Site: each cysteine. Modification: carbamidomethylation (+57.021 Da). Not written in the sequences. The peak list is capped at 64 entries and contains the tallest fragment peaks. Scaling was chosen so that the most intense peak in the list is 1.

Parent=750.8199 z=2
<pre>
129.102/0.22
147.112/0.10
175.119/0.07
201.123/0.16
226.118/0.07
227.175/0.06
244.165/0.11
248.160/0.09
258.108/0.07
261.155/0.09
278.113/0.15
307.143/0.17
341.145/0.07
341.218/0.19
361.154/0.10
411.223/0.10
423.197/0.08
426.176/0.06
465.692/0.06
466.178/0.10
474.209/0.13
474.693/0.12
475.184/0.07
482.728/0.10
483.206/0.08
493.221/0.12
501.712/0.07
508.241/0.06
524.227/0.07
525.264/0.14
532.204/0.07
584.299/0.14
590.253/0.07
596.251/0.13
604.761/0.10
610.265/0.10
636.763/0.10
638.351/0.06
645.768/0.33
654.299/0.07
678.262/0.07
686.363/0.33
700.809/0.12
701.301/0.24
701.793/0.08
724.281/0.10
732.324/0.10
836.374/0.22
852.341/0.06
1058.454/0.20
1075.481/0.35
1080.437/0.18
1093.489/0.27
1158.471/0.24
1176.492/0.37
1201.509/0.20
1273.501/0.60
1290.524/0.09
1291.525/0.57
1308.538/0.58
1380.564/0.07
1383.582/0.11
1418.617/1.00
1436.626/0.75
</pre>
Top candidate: none found
Precursor neutral mass: 1499.625 Da

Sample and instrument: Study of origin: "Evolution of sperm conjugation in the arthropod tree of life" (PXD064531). Experimental condition: organism: Cuerna striata; material: spermatostyles (pooled from several males); extract: SDS-PAGE gel slice, in-gel tryptic digest; fraction: gel slice 2. Protease used: trypsin. Acquired on Orbitrap Fusion Lumos.